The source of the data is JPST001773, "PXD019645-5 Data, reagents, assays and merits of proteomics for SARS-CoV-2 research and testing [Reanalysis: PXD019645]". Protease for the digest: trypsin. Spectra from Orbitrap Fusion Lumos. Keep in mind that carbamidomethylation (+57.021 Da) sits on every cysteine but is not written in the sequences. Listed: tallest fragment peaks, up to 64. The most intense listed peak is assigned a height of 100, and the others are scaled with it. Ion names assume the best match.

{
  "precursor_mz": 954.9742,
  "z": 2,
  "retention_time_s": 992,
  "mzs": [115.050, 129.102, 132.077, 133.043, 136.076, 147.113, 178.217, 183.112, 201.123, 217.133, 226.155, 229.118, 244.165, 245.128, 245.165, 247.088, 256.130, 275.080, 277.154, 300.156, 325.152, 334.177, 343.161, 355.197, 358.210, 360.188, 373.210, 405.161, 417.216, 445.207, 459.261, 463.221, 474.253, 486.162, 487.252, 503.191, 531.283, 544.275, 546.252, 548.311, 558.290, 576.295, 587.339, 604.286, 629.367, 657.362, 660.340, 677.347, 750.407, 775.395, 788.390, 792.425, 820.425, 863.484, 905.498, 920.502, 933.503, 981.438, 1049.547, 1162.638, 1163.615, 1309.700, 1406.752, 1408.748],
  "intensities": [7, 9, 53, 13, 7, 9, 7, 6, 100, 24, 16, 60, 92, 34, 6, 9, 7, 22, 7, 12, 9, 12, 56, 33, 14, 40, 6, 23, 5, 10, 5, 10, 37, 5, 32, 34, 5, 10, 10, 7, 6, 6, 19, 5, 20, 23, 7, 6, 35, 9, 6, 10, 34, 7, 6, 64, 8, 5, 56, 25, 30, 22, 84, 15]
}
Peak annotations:
147.113	y1
244.165	y2
373.210	y3
474.253	y4
587.339	y5
750.407	y6
863.484	y7
920.502	y8
1049.547	y9
1162.638	y10
1309.700	y11
1406.752	y12
229.118	b2
343.161	b3
503.191	b4
129.102	y1-H2O
226.155	y2-H2O
355.197	y3-H2O
325.152	b3-H2O
486.162	b4-NH3
201.123	a2
217.133	int(PF-CO)
245.128	int(PF)
247.088	int(NC-CO)
275.080	int(NC)
277.154	int(LY)
300.156	int(LEG)
334.177	int(GLY)
358.210	int(PFL)
405.161	int(CPF)
463.221	int(EGLY)
487.252	int(PFLE)
544.275	int(PFLEG)
657.362	int(PFLEGL)
133.043	C(cam) immonium
136.076	Y immonium
Best candidate: DLNCPFLEGLYITEPK
Estimated confidence: 99%
Modifications: only the fixed ones | Error: -0.0 ppm | Bonds covered: 14 of 15 | Order not shown by the fragments: D1-L2